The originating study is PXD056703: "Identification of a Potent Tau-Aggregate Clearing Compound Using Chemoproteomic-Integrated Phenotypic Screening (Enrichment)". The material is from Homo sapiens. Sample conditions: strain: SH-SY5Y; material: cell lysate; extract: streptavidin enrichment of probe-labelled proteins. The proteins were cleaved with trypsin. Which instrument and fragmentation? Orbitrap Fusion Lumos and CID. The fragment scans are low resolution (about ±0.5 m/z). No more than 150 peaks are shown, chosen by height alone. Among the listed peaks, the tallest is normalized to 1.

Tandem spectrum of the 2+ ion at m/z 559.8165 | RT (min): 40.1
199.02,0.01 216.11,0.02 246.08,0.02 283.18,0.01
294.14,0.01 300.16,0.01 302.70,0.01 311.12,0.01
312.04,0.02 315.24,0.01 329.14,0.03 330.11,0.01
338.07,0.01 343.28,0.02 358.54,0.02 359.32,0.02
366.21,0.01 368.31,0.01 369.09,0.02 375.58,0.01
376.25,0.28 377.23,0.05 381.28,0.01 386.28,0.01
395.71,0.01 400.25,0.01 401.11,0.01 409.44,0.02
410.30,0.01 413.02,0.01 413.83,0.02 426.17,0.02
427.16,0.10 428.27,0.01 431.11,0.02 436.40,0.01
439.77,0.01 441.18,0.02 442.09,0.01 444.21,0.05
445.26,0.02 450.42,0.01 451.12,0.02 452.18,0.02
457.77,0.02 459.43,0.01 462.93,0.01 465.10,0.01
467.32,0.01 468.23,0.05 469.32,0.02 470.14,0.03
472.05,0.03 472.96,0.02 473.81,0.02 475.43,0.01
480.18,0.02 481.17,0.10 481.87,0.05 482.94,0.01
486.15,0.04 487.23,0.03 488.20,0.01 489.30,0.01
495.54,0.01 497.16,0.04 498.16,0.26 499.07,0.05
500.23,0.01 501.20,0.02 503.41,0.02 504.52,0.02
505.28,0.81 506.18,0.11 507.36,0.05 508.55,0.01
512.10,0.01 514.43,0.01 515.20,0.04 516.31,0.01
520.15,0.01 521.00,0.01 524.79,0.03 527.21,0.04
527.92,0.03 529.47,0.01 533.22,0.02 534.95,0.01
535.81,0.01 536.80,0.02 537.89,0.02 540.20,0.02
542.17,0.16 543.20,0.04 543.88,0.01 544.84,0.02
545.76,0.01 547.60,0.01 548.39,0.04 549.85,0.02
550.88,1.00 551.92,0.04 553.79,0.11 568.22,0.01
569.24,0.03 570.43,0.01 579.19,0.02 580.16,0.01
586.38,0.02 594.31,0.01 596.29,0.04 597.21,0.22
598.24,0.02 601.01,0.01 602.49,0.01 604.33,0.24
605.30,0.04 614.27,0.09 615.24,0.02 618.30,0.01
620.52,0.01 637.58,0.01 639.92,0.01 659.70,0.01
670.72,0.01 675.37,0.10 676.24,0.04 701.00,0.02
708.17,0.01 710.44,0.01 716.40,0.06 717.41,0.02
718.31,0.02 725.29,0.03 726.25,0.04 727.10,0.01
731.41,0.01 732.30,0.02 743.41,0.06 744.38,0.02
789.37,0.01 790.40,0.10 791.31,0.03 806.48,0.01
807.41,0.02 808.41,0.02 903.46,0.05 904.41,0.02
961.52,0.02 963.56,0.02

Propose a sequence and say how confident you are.
QSLDAVEK(+229.16)
ID confidence: 99%

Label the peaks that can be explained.
329.14 b3, 376.25 y1, 377.23 y1 M+1, 426.17 b4-H2O, 427.16 b4-NH3, 428.27 b4-NH3 M+1, 444.21 b4, 445.26 b4 M+1, 497.16 b5-H2O, 498.16 b5-NH3, 499.07 b5-NH3 M+1, 505.28 y2, 506.18 y2 M+1, 515.20 b5, 516.31 b5 M+1, 550.88 prec-H2O 2+, 596.29 b6-H2O, 597.21 b6-NH3, 598.24 b6-NH3 M+1, 604.33 y3, 605.30 y3 M+1, 614.27 b6, 615.24 b6 M+1, 675.37 y4, 676.24 y4 M+1, 725.29 b7-H2O, 726.25 b7-NH3, 727.10 b7-NH3 M+1, 743.41 b7, 744.38 b7 M+1, 790.40 y5, 791.31 y5 M+1, 903.46 y6, 904.41 y6 M+1

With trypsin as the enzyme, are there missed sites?
No.